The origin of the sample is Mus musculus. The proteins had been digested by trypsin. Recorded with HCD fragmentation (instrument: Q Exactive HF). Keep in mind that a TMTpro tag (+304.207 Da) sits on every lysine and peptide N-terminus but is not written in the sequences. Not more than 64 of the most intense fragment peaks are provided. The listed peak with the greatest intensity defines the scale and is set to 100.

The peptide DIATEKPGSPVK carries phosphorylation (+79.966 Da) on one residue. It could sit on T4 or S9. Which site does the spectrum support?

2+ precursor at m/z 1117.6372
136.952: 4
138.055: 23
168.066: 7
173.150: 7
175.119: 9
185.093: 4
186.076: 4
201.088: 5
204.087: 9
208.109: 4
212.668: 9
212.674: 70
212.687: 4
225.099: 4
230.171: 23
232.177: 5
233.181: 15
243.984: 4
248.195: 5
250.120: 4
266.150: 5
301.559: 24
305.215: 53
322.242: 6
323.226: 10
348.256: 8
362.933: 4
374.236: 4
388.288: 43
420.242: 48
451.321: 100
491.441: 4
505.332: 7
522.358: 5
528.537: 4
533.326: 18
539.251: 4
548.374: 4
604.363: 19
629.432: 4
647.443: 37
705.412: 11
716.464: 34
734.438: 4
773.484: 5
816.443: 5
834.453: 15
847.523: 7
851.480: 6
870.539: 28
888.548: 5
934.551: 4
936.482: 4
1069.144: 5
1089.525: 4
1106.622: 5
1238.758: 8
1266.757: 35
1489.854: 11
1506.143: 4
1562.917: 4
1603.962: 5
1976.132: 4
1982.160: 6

Placement on S9 fits b4 at 705.412, b5 at 834.453 and b6 at 1266.757; placement on T4 does not. Assigned site S9: DIATEKPGS(ph)PVK.

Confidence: secure
Labelled peaks: y1 at 451.321, y3 at 647.443, y10(2+) at 851.480, b1 at 420.242, b2 at 533.326, b3 at 604.363, b4 at 705.412, b5 at 834.453, b6 at 1266.757, y3-18 at 629.432, y4-98 at 716.464, y5-98 at 773.484, y6-98 at 870.539, y10-98 at 1603.962, b5-18 at 816.443, b9-98 at 1489.854, a2 at 505.332, a6 at 1238.758, int. ATEK at 734.438, cleaved tag at 305.215